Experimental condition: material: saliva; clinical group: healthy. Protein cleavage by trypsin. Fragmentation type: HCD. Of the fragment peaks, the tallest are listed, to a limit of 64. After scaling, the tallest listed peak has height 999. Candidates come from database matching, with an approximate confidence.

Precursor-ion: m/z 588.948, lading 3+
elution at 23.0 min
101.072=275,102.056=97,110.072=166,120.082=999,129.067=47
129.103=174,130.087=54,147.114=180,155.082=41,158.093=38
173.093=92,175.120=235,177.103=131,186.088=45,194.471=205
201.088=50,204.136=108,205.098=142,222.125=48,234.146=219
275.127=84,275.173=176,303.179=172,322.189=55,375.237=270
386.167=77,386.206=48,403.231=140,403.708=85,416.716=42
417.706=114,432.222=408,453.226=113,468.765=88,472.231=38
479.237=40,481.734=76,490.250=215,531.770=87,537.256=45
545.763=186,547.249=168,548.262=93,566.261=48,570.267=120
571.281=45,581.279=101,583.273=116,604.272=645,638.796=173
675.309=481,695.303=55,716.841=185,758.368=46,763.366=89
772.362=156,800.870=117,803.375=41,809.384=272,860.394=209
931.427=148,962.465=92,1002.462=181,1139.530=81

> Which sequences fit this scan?
FGQGVHHAAGQAGN(deam)EAGR
Confidence in the match: 99%

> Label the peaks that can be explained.
175.120 y1+
303.179 y3+
432.222 y4+
547.249 y5+
604.272 y6+
675.309 y7+
803.375 y8+
860.394 y9+
931.427 y10+
1002.462 y11+
1139.530 y12+
570.267 y12++
638.796 y13++
716.841 y15++
809.384 y17++
205.098 b2+
763.366 b7+
417.706 b8++
453.226 b9++
962.465 b10+
481.734 b10++
545.763 b11++
581.279 b12++
158.093 y1-NH3+
772.362 y16-NH3++
800.870 y17-NH3++
537.256 b11-NH3++
177.103 a2+
583.273 parent-NH3+++
129.067 int. AG
173.093 int. EA-CO
186.088 int. GQ
201.088 int. EA
275.127 int. HH
101.072 imm Q
102.056 imm E
110.072 imm H
120.082 imm F

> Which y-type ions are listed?
y1, y3, y4, y5, y6, y7, y8, y9, y10, y11, y12, y13, y15 and y17.

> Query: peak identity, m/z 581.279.
Peak m/z 581.279 -> b12++: the first 12 residues (FGQGVHHAAGQA), charge 2+.